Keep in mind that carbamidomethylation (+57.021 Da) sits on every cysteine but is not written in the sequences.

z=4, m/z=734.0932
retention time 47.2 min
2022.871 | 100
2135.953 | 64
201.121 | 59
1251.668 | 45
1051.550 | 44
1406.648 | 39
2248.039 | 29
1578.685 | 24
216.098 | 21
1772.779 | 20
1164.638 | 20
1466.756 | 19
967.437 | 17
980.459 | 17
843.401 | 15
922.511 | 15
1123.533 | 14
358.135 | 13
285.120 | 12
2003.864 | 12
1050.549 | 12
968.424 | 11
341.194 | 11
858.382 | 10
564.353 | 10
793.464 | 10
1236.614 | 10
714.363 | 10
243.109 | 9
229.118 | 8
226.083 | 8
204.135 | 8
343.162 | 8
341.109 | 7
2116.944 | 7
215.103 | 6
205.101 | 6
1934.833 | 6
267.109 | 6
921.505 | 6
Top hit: DINQDVLISYGHGDGGGGPTHEMLEHGK
Confidence: almost certain
Modified residues: none
Molecular formula: C124H189N37O44S
Calculated mass: 2932.3410 Da
Precursor error: +0.9 ppm
Explained intensity: 57%
Bond coverage: 14 of 27
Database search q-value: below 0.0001
Fragment matches: 2022.871 = y20, 2135.953 = y21, 201.121 = a2, 1406.648 = y14, 1578.685 = y16, 1772.779 = y18, 980.459 = y8, 843.401 = y7, 358.135 = int. NQD, 968.424 = y19++, 341.194 = y3, 858.382 = y17++, 714.363 = y6, 243.109 = int. NQ, 229.118 = b2, 204.135 = y2, 343.162 = b3, 215.103 = int. DV, 267.109 = int. HE

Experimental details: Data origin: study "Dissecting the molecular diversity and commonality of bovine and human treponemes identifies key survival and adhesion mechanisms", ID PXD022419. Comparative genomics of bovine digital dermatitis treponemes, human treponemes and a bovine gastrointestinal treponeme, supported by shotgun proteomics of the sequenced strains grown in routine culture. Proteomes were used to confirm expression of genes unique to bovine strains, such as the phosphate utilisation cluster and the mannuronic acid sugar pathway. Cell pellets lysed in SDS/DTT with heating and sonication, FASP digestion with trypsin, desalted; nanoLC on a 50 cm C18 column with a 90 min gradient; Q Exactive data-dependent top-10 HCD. Sample details: organism: Treponema phagedenis; material: cell pellet. Proteolytic enzyme: trypsin. The instrument used was Q Exactive.